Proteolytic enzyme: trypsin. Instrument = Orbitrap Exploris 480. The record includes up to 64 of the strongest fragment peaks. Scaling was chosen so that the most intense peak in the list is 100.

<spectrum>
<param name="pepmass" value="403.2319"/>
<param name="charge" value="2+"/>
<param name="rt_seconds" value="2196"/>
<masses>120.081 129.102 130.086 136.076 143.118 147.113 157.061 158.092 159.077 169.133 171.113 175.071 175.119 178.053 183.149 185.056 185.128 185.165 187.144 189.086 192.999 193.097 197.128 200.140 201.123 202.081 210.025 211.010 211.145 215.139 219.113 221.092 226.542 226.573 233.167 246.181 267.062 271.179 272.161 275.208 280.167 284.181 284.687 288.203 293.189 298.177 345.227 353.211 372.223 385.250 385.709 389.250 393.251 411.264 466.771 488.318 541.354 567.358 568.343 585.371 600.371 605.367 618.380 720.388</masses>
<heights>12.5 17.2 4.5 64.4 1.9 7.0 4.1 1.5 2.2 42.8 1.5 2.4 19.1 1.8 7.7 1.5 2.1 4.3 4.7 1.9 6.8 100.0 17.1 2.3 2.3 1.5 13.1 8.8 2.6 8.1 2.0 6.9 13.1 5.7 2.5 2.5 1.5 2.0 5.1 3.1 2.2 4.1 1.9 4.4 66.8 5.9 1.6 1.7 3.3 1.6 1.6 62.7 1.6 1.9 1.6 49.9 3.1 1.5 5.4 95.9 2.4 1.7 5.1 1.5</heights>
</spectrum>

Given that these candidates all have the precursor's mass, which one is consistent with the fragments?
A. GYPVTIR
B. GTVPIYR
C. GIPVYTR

The answer is GYPVTIR, option A. Matches (b and y ions) = 7 for A, 2 for B and 2 for C.

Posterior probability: 0.99
Labelled peaks: 175.119 -> y1, 288.203 -> y2, 389.250 -> y3, 488.318 -> y4, 585.371 -> y5, 293.189 -> y5^2, 221.092 -> b2, 158.092 -> y1-NH3, 271.179 -> y2-NH3, 372.223 -> y3-NH3, 567.358 -> y5-H2O, 568.343 -> y5-NH3, 284.181 -> y5-H2O^2, 193.097 -> a2, 169.133 -> int. PV-CO, 187.144 -> int. TI-CO, 197.128 -> int. PV, 201.123 -> int. VT, 215.139 -> int. TI, 280.167 -> int. PVT-H2O, 298.177 -> int. PVT, 136.076 -> immonium Y